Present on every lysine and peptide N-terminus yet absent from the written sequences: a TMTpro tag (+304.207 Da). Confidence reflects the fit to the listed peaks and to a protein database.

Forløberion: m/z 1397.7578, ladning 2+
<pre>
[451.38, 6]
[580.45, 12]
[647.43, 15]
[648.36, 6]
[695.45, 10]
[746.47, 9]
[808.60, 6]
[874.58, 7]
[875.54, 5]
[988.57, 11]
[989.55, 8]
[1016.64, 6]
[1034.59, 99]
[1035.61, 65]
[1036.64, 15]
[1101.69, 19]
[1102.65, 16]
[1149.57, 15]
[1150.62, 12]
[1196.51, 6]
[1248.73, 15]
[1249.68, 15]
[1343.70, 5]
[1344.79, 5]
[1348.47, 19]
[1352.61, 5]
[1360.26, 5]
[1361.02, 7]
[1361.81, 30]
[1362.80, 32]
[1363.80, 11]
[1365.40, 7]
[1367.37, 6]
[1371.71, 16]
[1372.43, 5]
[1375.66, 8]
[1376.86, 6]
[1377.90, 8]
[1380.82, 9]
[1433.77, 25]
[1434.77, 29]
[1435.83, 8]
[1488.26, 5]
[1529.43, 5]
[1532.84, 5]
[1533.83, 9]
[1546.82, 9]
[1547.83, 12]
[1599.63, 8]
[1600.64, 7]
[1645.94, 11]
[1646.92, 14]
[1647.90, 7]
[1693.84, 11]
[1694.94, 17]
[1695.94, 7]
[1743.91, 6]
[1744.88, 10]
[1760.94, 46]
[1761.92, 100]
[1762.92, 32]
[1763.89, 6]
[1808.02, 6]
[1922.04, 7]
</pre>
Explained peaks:
y6+ 1034.59
y6+ 13C 1035.61
b14+ 1760.94
b10+ 1361.81
y10+ 1433.77
b8+ 1101.69
b8+ 13C 1102.65
y7+ 1149.57
b3+ 647.43
b9+ 1248.73
y7+ 13C 1150.62
y2+ 580.45
y12+ 1693.84
b7+ 988.57
b13+ 1645.94
y3+ 695.45
y11+ 1546.82
b4+ 746.47
b7+ 13C 989.55
b6+ 874.58
b14-NH3+ 1743.91
b3+ 13C 648.36
y1+ 451.38
y4+ 808.60
b10-NH3+ 1344.79
b6+ 13C 875.54
b10-H2O+ 1343.70
b12+ 1532.84
First choice: NLDVGANIFIGNLDPEIDEK 99%
Elemental formula: C112[13C]14H202N26[15N]4O40; Error: -1.3 ppm; Bond coverage: 14 of 19; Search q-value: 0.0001; Order not fixed by the main ion series: N1-D3, G5-A6, G11-N12, P15-E16

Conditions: The sample was taken from Homo sapiens. Recorded for this sample: strain: HEK293T; material: cultured cells; extract: AHA-labelled newly synthesized proteins, streptavidin enrichment. Digestion protease: trypsin. Acquired on Orbitrap Fusion Lumos with CID. Expect fragment mass errors of up to 0.5 m/z.